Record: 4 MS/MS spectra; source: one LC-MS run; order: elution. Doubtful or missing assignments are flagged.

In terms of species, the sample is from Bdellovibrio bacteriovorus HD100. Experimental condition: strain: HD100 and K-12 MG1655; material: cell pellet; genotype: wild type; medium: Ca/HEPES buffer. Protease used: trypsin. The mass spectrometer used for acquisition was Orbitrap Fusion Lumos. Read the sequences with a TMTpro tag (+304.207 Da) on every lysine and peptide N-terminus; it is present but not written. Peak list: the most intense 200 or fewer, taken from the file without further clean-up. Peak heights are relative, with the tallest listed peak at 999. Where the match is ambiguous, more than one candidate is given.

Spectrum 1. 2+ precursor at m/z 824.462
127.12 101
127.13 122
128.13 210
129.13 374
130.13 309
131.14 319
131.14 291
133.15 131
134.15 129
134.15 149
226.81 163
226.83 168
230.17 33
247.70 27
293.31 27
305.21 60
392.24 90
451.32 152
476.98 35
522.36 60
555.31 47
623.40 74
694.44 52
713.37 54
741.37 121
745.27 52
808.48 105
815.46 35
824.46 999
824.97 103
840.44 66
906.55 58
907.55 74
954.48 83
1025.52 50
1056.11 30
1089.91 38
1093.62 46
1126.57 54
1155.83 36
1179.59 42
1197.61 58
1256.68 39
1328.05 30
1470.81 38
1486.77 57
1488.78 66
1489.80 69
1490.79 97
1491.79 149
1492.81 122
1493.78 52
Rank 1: no peptide assigned

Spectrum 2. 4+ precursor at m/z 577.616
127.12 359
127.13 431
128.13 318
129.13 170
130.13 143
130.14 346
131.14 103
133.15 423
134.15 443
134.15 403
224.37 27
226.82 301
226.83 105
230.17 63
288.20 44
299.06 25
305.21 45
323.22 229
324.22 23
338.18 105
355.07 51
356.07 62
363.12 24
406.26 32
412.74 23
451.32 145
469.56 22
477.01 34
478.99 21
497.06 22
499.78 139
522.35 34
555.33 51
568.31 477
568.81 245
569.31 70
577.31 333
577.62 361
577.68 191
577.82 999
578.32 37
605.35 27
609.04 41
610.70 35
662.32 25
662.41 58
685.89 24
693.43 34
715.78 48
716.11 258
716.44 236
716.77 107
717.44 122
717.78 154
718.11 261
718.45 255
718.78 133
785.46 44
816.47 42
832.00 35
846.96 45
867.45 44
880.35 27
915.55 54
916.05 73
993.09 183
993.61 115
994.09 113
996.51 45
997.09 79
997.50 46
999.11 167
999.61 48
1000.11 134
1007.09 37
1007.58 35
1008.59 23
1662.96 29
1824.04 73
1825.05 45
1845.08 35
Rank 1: no confident match

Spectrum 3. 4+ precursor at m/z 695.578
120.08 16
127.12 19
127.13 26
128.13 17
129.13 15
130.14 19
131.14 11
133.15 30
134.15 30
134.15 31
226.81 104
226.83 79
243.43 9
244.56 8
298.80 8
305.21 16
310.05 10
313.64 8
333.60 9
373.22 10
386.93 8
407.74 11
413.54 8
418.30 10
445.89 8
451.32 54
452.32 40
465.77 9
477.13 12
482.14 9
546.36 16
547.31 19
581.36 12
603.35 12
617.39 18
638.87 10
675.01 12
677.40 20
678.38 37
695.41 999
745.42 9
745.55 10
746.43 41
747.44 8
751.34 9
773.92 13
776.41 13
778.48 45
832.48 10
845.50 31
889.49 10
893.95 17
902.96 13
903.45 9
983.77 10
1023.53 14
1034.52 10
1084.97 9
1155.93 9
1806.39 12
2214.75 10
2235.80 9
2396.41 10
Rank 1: no reliable match

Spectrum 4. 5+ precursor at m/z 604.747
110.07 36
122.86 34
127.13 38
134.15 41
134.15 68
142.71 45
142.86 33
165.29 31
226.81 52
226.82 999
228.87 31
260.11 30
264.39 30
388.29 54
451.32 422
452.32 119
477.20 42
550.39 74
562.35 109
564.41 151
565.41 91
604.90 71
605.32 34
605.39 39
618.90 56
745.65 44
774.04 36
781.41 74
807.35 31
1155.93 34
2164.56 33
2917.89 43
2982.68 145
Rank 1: no peptide assigned